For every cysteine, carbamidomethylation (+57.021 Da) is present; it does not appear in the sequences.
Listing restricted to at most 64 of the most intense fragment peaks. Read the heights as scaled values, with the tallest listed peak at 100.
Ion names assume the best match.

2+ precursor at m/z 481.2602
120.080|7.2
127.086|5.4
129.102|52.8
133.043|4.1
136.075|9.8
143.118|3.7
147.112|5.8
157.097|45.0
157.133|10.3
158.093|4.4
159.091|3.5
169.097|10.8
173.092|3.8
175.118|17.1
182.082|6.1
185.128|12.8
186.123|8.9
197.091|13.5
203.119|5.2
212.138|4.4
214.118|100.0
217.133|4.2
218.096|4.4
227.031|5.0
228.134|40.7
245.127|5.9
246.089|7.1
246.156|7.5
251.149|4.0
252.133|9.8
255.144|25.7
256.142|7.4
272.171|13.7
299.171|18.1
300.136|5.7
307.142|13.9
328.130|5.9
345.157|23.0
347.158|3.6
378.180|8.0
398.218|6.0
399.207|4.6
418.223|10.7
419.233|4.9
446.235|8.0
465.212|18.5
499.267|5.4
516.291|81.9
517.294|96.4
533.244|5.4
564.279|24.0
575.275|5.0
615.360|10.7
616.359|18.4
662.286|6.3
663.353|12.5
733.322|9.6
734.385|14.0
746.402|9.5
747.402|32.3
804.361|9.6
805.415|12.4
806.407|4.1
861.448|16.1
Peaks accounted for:
129.102 → a1
133.043 → immonium C(cam)
147.112 → y1
157.097 → b1
228.134 → b2
299.171 → b3
307.142 → y2
378.180 → y3
465.212 → y4
564.279 → y5
663.353 → y6
734.385 → y7
805.415 → y8
Possible identities:
* [Carbamyl]-LAAVVSACK (prob. 90%)
Mods: carbamylation on the N-terminus; Molecular formula: C40H72N12O13S; Explained intensity: 28%; Cleavages seen: 8 of 8; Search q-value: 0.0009; Source protein: DNA-dependent protein kinase catalytic subunit (PRKDC, P78527); Organism: Homo sapiens; Observed mass: 960.506 Da; Residues whose order the peaks leave open: none

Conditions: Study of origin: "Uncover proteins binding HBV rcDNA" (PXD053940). organism=Homo sapiens. Sample details: strain: HepG2-NTCP-K7; material: cell extract; time: 5 min; extract: streptavidin bead pull-down, urea elution. Peptides were produced with trypsin as the protease. These are HCD spectra acquired on Orbitrap Exploris 480.